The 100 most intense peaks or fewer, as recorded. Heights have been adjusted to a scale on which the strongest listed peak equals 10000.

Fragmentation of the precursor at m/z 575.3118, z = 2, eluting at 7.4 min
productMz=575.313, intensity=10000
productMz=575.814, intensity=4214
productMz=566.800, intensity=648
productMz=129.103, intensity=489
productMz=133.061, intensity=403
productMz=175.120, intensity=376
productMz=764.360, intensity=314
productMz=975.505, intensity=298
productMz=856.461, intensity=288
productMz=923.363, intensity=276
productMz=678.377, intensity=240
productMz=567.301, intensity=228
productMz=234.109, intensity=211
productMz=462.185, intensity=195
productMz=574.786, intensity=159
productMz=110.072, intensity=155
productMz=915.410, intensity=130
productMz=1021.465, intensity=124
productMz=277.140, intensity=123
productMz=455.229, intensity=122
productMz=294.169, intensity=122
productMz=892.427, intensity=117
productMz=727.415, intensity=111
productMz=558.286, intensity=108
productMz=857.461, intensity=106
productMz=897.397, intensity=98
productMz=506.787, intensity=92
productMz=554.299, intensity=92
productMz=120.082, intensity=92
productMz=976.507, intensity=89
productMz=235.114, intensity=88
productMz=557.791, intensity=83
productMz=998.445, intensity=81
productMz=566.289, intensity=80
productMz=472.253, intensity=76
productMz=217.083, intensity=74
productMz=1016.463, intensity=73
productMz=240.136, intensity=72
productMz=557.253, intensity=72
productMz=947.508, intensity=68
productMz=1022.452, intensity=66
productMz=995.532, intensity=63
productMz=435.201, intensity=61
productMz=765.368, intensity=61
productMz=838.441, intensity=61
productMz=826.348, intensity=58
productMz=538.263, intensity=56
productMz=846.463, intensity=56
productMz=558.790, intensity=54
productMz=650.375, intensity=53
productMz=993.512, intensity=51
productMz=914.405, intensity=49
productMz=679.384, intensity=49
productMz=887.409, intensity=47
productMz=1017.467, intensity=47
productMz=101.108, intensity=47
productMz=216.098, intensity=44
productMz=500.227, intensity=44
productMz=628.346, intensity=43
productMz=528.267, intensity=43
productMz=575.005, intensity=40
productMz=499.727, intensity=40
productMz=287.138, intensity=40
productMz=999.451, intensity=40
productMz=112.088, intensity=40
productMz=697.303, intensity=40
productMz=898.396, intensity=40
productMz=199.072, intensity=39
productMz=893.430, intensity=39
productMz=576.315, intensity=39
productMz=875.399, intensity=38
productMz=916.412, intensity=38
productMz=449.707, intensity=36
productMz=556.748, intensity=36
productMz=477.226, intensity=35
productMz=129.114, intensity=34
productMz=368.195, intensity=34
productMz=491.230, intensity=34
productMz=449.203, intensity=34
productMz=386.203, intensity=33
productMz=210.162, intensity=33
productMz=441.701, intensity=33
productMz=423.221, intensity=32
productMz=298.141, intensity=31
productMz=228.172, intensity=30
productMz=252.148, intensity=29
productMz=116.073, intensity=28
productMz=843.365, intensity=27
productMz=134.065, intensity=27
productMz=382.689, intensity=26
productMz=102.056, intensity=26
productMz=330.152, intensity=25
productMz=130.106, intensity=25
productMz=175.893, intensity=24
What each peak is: 102.06 imm E, 110.07 imm H, 112.09 imm R-NH3, 129.11 imm R, 175.12 y1, 277.14 b2-NH3, 287.14 y2-NH3, 294.17 b2, 298.14 int. PAE, 455.23 y4-NH3, 472.25 y4, 506.79 y9(2+), 554.30 y5-NH3, 566.80 precursor-NH3(2+), 567.30 precursor-NH3(2+) 13C, 575.31 precursor(2+), 575.81 precursor(2+) 13C, 576.32 precursor(2+) 13C2, 628.35 y6, 650.38 a6, 678.38 b6, 679.38 b6 13C, 727.42 y7, 838.44 y8-H2O, 846.46 b8, 856.46 y8, 857.46 y8 13C, 947.51 a9, 975.51 b9, 976.51 b9 13C, 995.53 y9-NH3
Candidate peptides:
1) HREVGVPAER | secure, 99%
PTMs: none | Mass error: +3.5 ppm | Intensity explained: 78% | Backbone bonds with an ion: 7 of 9 | Residues whose order the peaks leave open: G5-V6, P7-A8

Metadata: The sample originates from Desulfofundulus sp. TPOSR. Sample details: strain: TPOSR (DSM 110707); genome: GCF_011393055.1; material: cells; time: mid-exponential phase. enzyme=trypsin. Spectra were acquired by HCD fragmentation; the instrument was Orbitrap Exploris 480.